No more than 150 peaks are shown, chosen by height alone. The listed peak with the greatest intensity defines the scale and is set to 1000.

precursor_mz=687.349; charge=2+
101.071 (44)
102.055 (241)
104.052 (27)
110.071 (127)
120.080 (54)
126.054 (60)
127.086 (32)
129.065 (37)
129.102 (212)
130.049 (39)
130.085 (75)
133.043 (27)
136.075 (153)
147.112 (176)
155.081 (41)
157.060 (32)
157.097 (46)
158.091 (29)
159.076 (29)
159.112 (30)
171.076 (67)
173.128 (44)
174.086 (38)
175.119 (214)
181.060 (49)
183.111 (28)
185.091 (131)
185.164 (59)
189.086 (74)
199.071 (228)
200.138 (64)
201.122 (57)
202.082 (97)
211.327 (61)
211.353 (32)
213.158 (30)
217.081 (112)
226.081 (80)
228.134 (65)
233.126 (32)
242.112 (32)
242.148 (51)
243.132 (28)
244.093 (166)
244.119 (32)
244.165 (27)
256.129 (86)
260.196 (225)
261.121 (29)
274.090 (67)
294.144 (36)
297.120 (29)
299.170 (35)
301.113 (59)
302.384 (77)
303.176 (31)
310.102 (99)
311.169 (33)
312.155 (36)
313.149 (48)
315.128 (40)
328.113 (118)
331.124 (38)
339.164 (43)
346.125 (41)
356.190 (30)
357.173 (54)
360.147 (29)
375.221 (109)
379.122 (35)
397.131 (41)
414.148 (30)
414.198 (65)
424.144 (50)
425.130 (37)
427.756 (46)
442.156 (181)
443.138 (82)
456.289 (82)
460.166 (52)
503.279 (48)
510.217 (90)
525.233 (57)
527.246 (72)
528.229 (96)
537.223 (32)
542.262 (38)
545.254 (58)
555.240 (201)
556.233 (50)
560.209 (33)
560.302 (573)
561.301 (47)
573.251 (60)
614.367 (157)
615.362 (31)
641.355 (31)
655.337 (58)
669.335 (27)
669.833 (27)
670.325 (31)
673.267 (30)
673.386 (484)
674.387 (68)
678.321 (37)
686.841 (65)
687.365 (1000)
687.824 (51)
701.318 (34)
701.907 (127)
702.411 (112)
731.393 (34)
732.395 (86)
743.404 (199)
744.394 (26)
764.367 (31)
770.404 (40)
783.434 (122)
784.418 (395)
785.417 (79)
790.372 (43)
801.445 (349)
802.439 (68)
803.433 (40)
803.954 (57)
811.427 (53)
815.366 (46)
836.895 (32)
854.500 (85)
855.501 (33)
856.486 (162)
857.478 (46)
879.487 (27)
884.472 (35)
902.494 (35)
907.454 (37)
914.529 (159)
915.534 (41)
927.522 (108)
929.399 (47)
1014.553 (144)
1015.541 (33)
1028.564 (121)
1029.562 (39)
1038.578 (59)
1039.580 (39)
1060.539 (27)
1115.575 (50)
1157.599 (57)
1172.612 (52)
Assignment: ESENIQLGQDLK (0.99)
PTMs: none | Molecular formula: C57H96N16O23 | Explained intensity: 46% | Cleavages seen: 10 of 11 | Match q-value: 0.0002 | Precursor neutral mass: 1372.683 Da | Order not fixed by the main ion series: E1-S2
Peaks accounted for: 560.302 y5 | 673.386 y6 | 784.418 y7-NH3 | 801.445 y7 | 102.055 a1 | 199.071 b2-H2O | 260.196 y2 | 129.102 y1-H2O | 555.240 b5-H2O | 442.156 b4-H2O | 147.112 y1 | 244.093 internal EN | 914.529 y8 | 783.434 y7-H2O | 1028.564 y9 | 328.113 b3-H2O | 217.081 b2 | 375.221 y3 | 443.138 b4-NH3 | 226.081 internal EN-H2O | 785.417 y7-NH3 M+1 | 130.085 y1-NH3 | 189.086 a2 | 802.439 y7 M+1 | 674.387 y6 M+1 | 414.198 internal LGQD | 228.134 internal NI | 200.138 internal NI-CO | 573.251 b5 | 301.113 internal GQD | 545.254 a5 | 357.173 internal ENI | 460.166 b4 | 242.148 internal IQ | 503.279 y4 | 561.301 y5 M+1 | 101.071 Q immonium | 339.164 internal ENI-H2O | 346.125 b3 | 915.534 y8 M+1 | 803.433 y7 M+2 | 1029.562 y9 M+1 | 331.124 internal SEN | 299.170 internal QLG | 356.190 internal NIQ

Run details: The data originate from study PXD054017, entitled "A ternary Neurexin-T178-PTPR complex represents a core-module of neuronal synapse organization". The study's record names Mus musculus and Rattus norvegicus. Digest: trypsin. Fragmented using HCD.